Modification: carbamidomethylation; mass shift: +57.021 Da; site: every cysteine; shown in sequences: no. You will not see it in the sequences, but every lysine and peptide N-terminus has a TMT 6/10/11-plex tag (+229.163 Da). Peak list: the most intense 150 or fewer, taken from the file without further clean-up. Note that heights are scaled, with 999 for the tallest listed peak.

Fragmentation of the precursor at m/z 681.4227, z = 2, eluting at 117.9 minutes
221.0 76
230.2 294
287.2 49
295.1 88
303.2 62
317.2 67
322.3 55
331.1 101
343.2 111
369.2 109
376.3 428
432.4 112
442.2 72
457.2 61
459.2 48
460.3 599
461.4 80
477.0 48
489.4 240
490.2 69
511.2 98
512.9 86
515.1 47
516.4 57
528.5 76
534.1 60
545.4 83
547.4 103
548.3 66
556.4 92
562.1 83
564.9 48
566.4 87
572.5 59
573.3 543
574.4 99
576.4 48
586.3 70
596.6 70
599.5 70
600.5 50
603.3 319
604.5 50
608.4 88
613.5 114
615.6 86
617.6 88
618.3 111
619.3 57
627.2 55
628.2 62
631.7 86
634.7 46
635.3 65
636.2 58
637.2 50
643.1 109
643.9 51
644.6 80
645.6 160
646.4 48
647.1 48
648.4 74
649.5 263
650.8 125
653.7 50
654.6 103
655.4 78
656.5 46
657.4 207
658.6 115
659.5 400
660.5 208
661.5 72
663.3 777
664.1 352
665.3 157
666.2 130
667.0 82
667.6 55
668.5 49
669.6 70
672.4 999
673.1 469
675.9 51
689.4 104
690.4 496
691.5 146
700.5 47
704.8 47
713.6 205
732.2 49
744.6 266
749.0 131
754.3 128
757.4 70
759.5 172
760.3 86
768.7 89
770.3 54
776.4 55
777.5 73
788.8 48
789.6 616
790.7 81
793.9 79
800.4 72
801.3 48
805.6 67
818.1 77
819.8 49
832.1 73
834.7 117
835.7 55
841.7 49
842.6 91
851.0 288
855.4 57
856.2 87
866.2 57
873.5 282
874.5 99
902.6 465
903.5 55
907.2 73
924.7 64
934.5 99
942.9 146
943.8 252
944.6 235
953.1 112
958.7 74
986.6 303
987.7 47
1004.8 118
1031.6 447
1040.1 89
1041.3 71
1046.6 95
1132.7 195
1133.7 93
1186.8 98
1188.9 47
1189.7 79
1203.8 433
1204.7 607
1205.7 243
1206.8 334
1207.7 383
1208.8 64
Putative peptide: TQ[Deamidated]LVSNLK, 99%
PTMs: deamidation on Q2
Calculated mass: 1360.8332 Da
Error: -1.7 ppm
Protein match: Aspartate aminotransferase, mitochondrial (Got2, P05202)
Residues: 356-363
Precursor neutral mass: 1360.831 Da
Order taken from the database: none
Fragment assignments: 789.6 -> y5, 460.3 -> b2, 573.3 -> b3, 690.4 -> y4, 902.6 -> y6, 1031.6 -> y7, 376.3 -> y1, 603.3 -> y3, 986.6 -> b7, 873.5 -> b6, 489.4 -> y2, 759.5 -> b5, 691.5 -> y4 isotope, 331.1 -> b1, 574.4 -> b3 isotope, 874.5 -> b6 isotope, 545.4 -> a3, 790.7 -> y5 isotope, 461.4 -> b2 isotope, 442.2 -> b2-H2O, 303.2 -> a1, 903.5 -> y6 isotope, 987.7 -> b7 isotope

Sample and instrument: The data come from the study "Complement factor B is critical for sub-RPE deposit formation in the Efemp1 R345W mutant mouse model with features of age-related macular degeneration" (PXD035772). The sample originates from Mus musculus. The proteins had been digested by trypsin. Instrument: Orbitrap Fusion Lumos (fragmentation by CID). Fragment masses are of low resolution, good to about 0.5 m/z.